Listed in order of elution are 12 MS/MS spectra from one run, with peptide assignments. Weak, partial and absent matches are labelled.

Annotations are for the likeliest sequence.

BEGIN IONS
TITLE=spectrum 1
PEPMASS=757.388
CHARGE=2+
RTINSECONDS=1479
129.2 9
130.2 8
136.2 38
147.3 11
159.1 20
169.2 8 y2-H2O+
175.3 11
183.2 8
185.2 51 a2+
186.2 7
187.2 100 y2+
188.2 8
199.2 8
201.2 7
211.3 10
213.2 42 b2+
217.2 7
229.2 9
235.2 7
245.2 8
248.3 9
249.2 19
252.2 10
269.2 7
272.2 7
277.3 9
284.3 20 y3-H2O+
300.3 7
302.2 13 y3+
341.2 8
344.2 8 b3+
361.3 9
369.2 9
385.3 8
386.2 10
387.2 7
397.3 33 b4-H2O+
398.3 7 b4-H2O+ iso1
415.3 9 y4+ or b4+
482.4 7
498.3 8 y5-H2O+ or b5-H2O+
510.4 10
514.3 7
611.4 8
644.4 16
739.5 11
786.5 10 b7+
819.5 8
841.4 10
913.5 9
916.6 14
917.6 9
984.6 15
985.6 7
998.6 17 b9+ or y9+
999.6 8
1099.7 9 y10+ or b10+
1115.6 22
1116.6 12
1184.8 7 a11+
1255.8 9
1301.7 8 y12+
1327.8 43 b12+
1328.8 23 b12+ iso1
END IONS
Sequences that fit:
* VLMATNRPDTLDPA | 0.99

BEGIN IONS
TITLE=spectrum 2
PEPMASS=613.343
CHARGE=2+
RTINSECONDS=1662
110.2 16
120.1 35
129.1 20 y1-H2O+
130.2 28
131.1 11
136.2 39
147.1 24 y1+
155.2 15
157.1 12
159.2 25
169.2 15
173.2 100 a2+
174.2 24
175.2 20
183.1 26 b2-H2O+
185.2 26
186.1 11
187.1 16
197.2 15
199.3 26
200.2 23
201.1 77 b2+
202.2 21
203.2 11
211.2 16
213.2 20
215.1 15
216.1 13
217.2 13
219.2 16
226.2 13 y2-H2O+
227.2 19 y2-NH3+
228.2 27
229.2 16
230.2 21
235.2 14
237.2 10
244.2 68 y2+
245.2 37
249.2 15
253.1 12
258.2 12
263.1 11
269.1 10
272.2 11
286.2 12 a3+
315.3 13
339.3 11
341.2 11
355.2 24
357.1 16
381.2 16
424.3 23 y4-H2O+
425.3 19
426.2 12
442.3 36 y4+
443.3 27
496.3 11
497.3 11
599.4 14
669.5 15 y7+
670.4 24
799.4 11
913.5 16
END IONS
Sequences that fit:
* SLLNEAGVPTPK | 0.90

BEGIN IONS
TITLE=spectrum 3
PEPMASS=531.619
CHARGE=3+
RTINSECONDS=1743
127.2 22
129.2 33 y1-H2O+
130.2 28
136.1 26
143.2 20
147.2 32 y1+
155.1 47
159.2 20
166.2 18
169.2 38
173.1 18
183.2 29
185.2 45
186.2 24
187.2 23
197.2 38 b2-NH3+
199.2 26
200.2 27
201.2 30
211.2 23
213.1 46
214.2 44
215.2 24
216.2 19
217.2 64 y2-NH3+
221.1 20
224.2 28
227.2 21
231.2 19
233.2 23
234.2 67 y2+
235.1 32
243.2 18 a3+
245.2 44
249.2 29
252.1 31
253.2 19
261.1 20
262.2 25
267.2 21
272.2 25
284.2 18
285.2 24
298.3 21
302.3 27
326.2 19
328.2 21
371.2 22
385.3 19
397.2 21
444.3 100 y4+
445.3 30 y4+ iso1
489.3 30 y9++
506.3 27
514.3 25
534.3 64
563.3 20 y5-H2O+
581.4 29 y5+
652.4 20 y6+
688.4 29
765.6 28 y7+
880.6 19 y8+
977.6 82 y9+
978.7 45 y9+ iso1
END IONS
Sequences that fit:
* VNGPFTPDLAHPISK | 0.99

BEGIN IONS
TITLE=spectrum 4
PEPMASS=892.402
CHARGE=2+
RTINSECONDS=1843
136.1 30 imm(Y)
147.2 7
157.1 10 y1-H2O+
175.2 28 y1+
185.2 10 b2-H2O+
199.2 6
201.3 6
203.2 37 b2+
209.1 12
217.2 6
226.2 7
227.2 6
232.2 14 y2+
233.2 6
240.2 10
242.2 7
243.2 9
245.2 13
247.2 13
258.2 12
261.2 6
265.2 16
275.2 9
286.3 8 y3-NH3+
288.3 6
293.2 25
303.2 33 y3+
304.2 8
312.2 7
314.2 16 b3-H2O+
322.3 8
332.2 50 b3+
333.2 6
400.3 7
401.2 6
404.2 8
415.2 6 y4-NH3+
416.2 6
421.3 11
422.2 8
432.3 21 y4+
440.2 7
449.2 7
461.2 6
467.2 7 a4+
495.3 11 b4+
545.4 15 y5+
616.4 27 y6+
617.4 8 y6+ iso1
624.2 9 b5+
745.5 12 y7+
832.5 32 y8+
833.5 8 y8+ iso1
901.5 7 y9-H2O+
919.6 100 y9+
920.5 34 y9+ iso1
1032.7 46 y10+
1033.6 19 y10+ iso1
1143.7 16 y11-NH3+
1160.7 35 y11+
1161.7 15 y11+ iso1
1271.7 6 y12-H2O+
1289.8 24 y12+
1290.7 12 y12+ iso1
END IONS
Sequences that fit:
* SDEYEQLSSEALEAGR | 0.99

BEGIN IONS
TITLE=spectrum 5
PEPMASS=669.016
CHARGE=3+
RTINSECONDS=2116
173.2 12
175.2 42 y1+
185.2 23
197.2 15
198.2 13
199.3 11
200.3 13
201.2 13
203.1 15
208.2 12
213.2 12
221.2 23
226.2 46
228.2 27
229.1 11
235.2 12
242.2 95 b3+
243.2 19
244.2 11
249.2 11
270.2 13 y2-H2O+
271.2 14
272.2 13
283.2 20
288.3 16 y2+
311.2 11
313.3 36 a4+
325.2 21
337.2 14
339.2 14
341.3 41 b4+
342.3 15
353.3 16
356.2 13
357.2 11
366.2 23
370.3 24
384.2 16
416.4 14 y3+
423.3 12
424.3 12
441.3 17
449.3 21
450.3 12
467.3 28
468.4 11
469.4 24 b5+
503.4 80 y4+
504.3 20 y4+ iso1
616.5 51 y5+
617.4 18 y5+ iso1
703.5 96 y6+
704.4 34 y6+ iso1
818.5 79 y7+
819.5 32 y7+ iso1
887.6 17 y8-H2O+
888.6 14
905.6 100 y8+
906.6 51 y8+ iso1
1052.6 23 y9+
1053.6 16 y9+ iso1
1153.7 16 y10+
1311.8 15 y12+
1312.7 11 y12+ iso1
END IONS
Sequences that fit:
* AGLVQPQGTTFSN(+0.98)SISQLR | 0.95

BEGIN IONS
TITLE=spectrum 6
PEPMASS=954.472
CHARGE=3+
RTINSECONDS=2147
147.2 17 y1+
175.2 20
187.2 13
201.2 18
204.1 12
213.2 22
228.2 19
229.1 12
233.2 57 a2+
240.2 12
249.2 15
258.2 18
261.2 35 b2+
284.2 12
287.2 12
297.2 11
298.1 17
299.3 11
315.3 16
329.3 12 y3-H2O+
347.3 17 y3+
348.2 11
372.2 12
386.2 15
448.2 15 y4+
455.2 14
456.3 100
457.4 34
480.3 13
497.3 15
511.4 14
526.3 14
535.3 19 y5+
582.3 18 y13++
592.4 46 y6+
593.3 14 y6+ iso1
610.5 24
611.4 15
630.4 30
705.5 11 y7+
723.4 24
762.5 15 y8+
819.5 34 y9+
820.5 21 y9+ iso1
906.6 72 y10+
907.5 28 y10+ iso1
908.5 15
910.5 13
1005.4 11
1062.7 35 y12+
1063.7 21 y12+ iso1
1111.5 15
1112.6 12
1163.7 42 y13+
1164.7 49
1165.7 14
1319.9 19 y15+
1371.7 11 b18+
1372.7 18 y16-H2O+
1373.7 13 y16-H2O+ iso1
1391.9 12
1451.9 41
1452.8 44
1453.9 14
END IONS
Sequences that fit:
* LFSGGGGGGGHGGGGAGMVAGVTGVSGGIGSTSIK isolated at M+1 | 0.99

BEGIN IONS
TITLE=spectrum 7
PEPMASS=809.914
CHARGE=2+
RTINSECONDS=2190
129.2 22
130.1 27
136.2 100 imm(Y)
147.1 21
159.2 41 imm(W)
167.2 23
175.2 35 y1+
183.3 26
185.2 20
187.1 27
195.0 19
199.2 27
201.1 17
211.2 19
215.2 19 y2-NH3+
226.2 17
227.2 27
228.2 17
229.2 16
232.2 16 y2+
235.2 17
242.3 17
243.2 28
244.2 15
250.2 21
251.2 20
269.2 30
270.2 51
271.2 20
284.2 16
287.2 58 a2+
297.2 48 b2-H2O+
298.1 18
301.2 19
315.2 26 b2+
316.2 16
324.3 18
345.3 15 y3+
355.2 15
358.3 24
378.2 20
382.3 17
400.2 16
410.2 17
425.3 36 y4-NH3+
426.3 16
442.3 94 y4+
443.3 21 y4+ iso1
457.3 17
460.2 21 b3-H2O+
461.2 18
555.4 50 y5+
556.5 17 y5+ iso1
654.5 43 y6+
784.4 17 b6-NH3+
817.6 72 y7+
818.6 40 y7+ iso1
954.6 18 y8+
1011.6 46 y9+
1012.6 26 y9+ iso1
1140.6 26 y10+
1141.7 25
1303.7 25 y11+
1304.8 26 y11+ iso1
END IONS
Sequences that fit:
* QWYEGHYVLPLGR isolated at M+1 | 0.99

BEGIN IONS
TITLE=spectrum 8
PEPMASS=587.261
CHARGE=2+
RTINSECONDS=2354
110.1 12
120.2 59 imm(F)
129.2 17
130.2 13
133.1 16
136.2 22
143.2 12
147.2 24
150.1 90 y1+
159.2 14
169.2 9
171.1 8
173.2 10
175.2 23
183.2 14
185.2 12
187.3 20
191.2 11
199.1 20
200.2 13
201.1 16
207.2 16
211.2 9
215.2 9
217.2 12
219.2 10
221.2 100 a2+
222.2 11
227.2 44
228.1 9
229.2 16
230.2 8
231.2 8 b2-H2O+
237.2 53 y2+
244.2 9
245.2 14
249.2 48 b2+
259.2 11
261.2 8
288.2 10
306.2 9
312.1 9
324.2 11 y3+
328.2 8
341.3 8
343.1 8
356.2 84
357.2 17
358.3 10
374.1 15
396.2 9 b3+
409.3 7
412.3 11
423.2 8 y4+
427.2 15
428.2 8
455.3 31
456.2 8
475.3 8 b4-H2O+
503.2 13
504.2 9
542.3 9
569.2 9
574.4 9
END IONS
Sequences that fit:
* TFFPEEVSSM | 0.99

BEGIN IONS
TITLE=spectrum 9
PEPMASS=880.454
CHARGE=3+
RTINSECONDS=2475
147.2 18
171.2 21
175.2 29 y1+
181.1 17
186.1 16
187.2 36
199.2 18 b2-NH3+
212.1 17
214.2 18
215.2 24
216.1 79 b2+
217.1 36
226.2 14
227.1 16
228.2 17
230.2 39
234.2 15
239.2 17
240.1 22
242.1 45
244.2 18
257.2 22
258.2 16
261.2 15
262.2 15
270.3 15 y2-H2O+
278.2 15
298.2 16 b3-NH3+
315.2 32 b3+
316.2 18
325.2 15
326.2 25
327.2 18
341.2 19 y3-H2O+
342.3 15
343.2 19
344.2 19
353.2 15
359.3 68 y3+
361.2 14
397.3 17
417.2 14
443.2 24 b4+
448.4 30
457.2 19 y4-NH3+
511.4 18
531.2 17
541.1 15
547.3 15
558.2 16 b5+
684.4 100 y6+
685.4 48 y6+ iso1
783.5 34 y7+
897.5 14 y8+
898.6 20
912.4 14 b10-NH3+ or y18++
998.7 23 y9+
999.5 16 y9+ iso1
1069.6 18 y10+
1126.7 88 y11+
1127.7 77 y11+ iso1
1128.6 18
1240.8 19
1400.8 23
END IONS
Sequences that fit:
* TNVQDGEAGGITQQIGATNVPIDAIR isolated at M+1 | 0.99

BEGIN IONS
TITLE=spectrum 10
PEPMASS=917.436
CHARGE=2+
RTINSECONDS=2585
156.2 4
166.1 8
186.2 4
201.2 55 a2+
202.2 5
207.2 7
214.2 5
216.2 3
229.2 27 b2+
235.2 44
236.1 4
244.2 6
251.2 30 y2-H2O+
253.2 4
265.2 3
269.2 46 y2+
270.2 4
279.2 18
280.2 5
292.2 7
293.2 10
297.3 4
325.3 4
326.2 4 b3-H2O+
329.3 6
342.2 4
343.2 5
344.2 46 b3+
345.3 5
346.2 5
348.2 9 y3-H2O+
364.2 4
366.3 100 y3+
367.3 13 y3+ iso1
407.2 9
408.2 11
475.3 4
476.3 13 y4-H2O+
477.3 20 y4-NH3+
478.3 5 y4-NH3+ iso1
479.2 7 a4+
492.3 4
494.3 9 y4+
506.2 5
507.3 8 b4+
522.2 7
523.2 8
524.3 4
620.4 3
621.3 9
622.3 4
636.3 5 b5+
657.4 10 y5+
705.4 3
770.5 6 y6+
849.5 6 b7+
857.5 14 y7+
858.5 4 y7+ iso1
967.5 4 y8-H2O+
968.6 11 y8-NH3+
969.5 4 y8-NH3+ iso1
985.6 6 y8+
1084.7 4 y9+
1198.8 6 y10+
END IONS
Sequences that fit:
* DIDYENVQSLYQPHL | 0.99

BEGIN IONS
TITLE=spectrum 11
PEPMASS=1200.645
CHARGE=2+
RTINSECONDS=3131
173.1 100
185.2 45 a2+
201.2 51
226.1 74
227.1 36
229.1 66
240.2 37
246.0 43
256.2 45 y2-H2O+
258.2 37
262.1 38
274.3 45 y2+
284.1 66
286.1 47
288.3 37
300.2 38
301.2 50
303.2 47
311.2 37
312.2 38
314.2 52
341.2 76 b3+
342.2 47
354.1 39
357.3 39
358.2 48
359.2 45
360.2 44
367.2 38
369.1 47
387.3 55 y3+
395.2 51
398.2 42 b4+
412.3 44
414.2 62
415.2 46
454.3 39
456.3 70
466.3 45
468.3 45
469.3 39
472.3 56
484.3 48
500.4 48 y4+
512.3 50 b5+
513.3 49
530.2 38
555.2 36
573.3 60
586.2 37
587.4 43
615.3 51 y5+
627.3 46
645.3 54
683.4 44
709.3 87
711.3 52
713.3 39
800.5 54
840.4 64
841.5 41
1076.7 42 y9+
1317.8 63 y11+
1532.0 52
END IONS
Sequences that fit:
* IVQGNGDSVNVQLYGQLDLLVR | 0.80

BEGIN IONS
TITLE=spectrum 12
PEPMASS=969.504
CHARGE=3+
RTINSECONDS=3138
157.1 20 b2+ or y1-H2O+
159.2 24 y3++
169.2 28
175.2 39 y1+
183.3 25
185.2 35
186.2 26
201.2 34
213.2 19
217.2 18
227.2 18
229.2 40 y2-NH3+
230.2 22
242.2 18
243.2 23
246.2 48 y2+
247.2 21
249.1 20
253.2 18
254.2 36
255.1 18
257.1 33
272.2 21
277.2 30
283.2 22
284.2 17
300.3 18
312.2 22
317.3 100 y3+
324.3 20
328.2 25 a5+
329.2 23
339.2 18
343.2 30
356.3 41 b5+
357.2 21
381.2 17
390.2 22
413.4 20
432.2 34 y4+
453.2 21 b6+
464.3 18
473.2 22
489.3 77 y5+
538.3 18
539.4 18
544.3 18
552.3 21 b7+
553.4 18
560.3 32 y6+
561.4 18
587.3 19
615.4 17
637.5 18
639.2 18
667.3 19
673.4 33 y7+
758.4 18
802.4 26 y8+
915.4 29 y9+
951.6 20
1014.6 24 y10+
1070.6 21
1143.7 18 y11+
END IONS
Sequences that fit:
* VGAGAPVYLAAVM(+15.99)EYLAAEVLELAGN(+0.98)AAR | 0.98

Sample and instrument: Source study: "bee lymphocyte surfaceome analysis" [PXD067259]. The sample was obtained from Apis mellifera. Sample details: material: hemocytes; extract: cell-surface tryptic shaving peptides. Proteins were digested with trypsin. For these measurements the instrument was Orbitrap Exploris 240 and fragmentation was done by HCD. Fragments were measured at unit resolution, so match them within 0.5 m/z.